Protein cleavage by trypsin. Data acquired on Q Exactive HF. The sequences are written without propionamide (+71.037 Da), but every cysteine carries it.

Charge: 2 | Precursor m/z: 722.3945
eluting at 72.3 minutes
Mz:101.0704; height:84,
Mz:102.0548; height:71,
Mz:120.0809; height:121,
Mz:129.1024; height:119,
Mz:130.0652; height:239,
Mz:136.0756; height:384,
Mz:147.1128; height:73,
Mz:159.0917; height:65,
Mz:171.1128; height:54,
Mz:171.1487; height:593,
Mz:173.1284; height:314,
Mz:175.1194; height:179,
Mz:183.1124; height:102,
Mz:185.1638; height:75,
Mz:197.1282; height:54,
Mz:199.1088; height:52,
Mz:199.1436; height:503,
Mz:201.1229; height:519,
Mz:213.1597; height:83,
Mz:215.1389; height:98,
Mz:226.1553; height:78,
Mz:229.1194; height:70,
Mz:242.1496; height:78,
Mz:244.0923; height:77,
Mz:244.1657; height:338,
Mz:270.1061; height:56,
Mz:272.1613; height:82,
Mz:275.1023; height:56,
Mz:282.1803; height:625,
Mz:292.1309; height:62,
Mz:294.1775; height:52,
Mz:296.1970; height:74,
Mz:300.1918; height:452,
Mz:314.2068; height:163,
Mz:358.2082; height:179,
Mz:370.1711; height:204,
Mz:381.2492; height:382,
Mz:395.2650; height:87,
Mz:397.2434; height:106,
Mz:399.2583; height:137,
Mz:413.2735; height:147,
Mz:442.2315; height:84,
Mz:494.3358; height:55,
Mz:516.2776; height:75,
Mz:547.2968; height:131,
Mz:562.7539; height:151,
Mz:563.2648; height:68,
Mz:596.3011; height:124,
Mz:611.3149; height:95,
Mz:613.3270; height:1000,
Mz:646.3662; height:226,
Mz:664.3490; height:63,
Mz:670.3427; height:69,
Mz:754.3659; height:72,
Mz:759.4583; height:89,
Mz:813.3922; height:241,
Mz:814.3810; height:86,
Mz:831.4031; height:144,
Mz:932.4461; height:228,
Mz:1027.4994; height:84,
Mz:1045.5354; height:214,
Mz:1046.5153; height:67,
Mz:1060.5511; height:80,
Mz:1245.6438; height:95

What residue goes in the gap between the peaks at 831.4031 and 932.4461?
The gap equals 101.0430 and corresponds to threonine (T), which has a residue mass of 101.0477.

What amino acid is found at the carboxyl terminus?
Lysine, K.

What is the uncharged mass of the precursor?
1442.774 Da, calculated as (m/z − 1.00728) × 2.

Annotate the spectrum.
- y1-H2O, 129.1024
- y1, 147.1128
- imm(W), 159.0917
- a2, 171.1487
- int(VT-CO), 173.1284
- int(VT-H2O), 183.1124
- int(VL-CO), 185.1638
- int(LT-H2O), 197.1282
- b2, 199.1436
- int(VT), 201.1229
- int(VL), 213.1597
- int(LT), 215.1389
- y2-H2O, 226.1553
- y2, 244.1657
- b3-H2O, 282.1803
- int(TVL-H2O), 296.1970
- b3, 300.1918
- int(TVL), 314.2068
- y3, 358.2082
- int(PGTN), 370.1711
- b4-H2O, 381.2492
- b4, 399.2583
- int(VTVL), 413.2735
- y4-NH3, 442.2315
- b5-H2O, 494.3358
- y5, 516.2776
- y6-NH3, 596.3011
- y6, 613.3270
- y12-NH3²⁺, 664.3490
- y7-H2O, 813.3922
- y7, 831.4031
- y8, 932.4461
- y9, 1045.5354
- y11, 1245.6438

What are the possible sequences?
VVTVLTW[Dioxidation]PGTNPK
Estimated probability: 0.90

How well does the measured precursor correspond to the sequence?
The theoretical value, m/z 722.3957, yields a relative error of -1.7 ppm.

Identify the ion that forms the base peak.
m/z 613.3270, ion y6, the last 6 residues (PGTNPK), charge 1+.

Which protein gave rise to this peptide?
N-acyl-aliphatic-L-amino acid amidohydrolase (ACY1, F6REA4), residues 59 to 71.

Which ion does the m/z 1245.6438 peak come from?
m/z 1245.6438 is due to y11, that is, the last 11 residues (TVLTWPGTNPK), charge 1+.